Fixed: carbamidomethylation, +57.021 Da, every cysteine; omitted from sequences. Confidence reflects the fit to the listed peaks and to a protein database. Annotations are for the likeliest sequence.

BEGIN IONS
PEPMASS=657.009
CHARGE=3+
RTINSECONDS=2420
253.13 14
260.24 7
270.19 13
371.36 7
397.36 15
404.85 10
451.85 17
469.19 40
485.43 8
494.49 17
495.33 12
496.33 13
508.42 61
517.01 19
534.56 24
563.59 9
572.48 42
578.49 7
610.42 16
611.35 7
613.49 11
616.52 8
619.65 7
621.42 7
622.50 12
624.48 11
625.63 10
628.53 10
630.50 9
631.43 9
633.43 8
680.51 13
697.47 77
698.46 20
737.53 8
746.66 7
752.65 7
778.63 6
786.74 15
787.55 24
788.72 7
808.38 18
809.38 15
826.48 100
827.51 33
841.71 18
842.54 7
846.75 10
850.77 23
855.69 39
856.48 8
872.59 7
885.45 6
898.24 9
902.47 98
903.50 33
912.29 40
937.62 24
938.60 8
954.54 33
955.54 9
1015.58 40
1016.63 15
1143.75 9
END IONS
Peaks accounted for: y2 +LK at 260.24; y3 +H at 397.36; y4 +V at 496.33; y5 +N at 610.42; y6 +S at 697.47; y7 +E at 826.48; y8 +Q at 954.54; y9++ +L at 534.56; y14++ at 850.77; y15+++ +R at 619.65; b2 +LR at 270.19; b5 +PQT[Formyl] at 624.48; b6 +Y at 787.55; b7 +D at 902.47; b7++ at 451.85; b8 +L at 1015.58; b8++ at 508.42; b9 +Q at 1143.75; b9++ at 572.48; b11++ +ES at 680.51; b12++ +N at 737.53; b14++ +VH at 855.69; b15++ +L at 912.29; y7-H2O at 808.38; b2-NH3 at 253.13; b7-NH3 at 885.45; y5 13C at 611.35; y6 13C at 698.46; b6 13C at 788.72; y7 13C at 827.51; b7 13C at 903.50; y8 13C at 955.54; b8 13C at 1016.63
Candidate peptides: {"LRPQT[Formyl]YDLQESNVHLK": 0.85}
Elemental formula: C86H137N25O28 | Backbone bonds with an ion: 13 of 15 | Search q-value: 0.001 | Species: Rattus norvegicus | Precursor neutral mass: 1968.005 Da | Order taken from the database: P3-T5

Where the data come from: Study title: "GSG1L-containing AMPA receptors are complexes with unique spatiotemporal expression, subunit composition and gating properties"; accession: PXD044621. Material from Rattus norvegicus was analysed. Sample details: material: brain membranes; extract: affinity purified protein complexes, in-gel tryptic digest. Proteins were subjected to digestion with trypsin. Spectra from LTQ Orbitrap Elite. Low-resolution MS/MS; allow 0.5 m/z on fragment masses.